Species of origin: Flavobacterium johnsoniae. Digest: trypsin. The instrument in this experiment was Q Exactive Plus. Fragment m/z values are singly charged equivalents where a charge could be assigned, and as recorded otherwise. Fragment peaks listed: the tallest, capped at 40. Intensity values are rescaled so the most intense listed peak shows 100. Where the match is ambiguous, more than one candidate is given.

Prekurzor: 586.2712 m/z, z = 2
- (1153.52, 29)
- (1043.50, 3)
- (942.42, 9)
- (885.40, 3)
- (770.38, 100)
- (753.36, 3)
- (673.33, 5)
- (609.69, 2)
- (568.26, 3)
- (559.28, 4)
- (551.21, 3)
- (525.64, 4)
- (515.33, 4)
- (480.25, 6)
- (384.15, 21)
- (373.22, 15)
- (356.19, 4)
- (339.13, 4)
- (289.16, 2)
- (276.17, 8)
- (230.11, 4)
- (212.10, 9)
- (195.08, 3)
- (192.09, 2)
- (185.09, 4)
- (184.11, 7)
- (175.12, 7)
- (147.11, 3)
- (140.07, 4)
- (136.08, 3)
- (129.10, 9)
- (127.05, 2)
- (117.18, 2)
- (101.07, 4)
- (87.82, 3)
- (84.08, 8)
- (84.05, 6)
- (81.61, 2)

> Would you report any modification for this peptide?
Yes. Reportable: carbamidomethylation on E7.

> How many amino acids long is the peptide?
Its length is 10 residues.

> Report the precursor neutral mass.
1170.528 Da, i.e. (m/z − 1.00728) × 2.

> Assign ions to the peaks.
[(84.05, "Q-NH3 immonium"), (101.07, "a1"), (175.12, "y1"), (212.10, "b2-H2O"), (230.11, "b2"), (276.17, "y2"), (356.19, "y3-NH3"), (373.22, "y3"), (384.15, "b4-H2O"), (559.28, "y4"), (673.33, "y5"), (753.36, "y6-NH3"), (770.38, "y6"), (885.40, "y7"), (942.42, "y8")]

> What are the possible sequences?
QTGDPNE[+57.0215]PTR
Assignment confidence: 90%

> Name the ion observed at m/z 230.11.
The peak at m/z 230.11 is b2: the first 2 residues (QT), charge 1+.

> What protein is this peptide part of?
Type IX secretion system protein PorV domain-containing protein (SAMN05444388_101379, A0A1M5GEL9), residues 122 to 131; it is shared, with other genes numbering 2.

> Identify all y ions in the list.
y1, y2, y3, y4, y5, y6, y7 and y8.

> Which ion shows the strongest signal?
The peak at m/z 770.38 belongs to y6, i.e. the last 6 residues (PNEPTR), charge 1+.